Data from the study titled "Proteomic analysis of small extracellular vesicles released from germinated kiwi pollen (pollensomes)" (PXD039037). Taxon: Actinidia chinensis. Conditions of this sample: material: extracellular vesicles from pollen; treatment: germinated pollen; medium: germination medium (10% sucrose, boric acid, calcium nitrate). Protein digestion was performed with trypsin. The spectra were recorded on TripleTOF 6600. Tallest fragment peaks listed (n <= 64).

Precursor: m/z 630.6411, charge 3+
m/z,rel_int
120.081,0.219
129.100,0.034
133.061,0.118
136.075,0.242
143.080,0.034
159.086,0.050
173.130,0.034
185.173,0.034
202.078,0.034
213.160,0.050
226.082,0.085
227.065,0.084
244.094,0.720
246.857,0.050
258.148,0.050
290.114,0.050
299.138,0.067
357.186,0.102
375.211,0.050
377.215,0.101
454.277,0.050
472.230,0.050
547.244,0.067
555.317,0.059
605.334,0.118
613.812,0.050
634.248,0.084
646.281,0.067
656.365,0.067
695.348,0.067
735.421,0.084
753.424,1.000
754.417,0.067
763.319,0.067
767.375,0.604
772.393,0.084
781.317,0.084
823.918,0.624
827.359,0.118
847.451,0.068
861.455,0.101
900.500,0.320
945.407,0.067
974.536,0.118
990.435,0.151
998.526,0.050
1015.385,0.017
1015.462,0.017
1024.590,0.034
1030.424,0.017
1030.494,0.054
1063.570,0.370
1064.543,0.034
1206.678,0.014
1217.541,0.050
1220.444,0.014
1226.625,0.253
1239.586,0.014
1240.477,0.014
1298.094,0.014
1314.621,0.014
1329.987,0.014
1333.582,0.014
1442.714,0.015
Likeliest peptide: DQIGSYYYFPTTGLHK, probability 99%
Modified residues: none
Elemental formula: C89H124N20O26
Precursor error: +1.0 ppm
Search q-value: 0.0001
Order taken from the database: D1-Q2, G4-S5, G13-K16
Fragment ions: {"imm(F)": 120.08, "imm(Y)": 136.08, "b2-H2O": 226.08, "b2-NH3": 227.07, "b2": 244.09, "int(IGS)": 258.15, "y7^2": 377.22, "y4": 454.28, "y5": 555.32, "y10^2": 613.81, "b6-H2O": 646.28, "y6": 656.37, "y11^2": 695.35, "y7-H2O": 735.42, "y7": 753.42, "y13^2": 767.38, "y14^2": 823.92, "b7": 827.36, "y8": 900.50, "b8": 990.44, "y9": 1063.57, "y10": 1226.63}